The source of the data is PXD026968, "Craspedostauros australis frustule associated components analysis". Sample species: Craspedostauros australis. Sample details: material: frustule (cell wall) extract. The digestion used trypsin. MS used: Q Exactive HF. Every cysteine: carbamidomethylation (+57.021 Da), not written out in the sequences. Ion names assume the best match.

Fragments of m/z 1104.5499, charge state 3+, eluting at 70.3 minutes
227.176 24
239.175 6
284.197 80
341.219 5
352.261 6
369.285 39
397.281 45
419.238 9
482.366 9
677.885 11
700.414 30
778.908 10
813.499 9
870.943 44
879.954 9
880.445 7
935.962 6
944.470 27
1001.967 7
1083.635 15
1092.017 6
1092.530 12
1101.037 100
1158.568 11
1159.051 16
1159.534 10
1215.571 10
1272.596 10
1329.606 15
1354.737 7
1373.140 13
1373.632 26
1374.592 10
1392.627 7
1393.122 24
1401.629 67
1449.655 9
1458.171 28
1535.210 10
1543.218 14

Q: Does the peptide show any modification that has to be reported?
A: Yes, it carries oxidation on W16.

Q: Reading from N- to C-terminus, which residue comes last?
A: The residue is arginine (R).

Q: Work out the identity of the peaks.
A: 419.238 = y3; 700.414 = y6; 813.499 = y7; 1083.635 = y10; 1354.737 = y12; 677.885 = y12++; 778.908 = y14++; 879.954 = y15++; 944.470 = y16++; 1001.967 = y17++; 1101.037 = y19++; 1158.568 = y20++; 1215.571 = y21++; 1272.596 = y22++; 1329.606 = y23++; 1373.140 = y24++; 1401.629 = y25++; 1458.171 = y26++; 1543.218 = y28++; 227.176 = b2; 284.197 = b3; 397.281 = b4; 870.943 = y15-H2O++; 935.962 = y16-NH3++; 1092.017 = y19-H2O++; 1092.530 = y19-NH3++; 1392.627 = y25-H2O++; 1393.122 = y25-NH3++; 1449.655 = y26-NH3++; 369.285 = a4; 341.219 = internal GLLG; 1373.632 = y24++ 13C

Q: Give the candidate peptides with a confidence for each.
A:
- IIGLLGSNNNDPTDEW(ox)SDRDGNVLPLAPFR [0.90]